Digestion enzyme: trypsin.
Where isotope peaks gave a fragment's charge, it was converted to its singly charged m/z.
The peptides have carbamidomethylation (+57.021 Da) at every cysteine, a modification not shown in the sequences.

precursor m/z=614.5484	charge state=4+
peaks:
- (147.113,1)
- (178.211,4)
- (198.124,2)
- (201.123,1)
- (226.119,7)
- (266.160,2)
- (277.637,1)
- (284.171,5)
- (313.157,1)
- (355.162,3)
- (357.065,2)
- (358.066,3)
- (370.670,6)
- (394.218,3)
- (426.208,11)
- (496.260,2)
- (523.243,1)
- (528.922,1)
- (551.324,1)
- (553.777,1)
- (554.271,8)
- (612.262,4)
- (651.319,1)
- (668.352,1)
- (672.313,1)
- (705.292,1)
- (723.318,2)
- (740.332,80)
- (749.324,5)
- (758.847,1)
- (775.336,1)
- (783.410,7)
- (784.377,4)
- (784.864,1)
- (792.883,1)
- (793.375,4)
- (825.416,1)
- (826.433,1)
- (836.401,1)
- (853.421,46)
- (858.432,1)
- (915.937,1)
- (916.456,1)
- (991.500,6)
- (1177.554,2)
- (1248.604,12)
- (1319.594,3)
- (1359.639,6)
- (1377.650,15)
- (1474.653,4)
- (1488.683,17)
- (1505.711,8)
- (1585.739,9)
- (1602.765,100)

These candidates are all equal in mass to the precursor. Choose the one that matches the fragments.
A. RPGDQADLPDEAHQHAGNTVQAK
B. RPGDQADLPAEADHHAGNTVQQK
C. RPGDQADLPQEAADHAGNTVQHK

C (RPGDQADLPQEAADHAGNTVQHK). Matched b and y fragment ions: 12 for A, 12 for B and 20 for C.

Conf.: high, 99%
Labelled peaks:
  147.113 y1
  198.124 internal PQ-CO
  201.123 internal TV
  226.119 internal PQ
  266.160 y2-H2O
  277.637 b5²⁺
  284.171 y2
  313.157 b6²⁺
  355.162 internal PQE
  370.670 b7²⁺
  394.218 y3-H2O
  426.208 b4
  496.260 y9²⁺
  553.777 y10²⁺
  554.271 b5
  612.262 internal PQEAAD
  723.318 b7-NH3
  740.332 b7
  783.410 y7
  792.883 y15-H2O²⁺
  793.375 y15-NH3²⁺
  825.416 a8
  836.401 b8-NH3
  853.421 b8
  858.432 y16²⁺
  915.937 y17²⁺
  991.500 y9
  1177.554 y11
  1248.604 y12
  1359.639 y13-H2O
  1377.650 y13
  1488.683 y14-NH3
  1505.711 y14
  1585.739 y15-NH3
  1602.765 y15